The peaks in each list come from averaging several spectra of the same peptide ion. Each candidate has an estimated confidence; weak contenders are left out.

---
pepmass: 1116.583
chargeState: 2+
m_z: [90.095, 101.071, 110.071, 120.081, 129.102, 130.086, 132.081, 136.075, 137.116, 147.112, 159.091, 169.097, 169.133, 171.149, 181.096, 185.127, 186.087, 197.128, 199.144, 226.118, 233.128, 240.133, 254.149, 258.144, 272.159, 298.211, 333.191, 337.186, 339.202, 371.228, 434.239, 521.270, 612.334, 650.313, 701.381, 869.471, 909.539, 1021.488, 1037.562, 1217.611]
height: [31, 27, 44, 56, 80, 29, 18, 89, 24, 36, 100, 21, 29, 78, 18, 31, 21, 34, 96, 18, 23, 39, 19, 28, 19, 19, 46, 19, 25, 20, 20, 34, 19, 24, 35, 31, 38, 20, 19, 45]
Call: VVVT(ac)GLGM(ox)LSPVGNTVESTWK
Conf.: 90%
Elemental formula: C99H162N24O32S | Organism: Escherichia coli
Annotated peaks: 129.10 [y1-18]; 130.09 [y1-17]; 147.11 [y1]; 159.09 [imm W]; 171.15 [a2]; 199.14 [b2]; 254.15 [internal PVG]; 298.21 [b3]; 333.19 [y2]; 434.24 [y3]; 521.27 [y4]; 650.31 [y5]; 1021.49 [y9]; 1217.61 [y11]

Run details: In terms of species, the sample is from Escherichia coli. Fragmentation mode: HCD.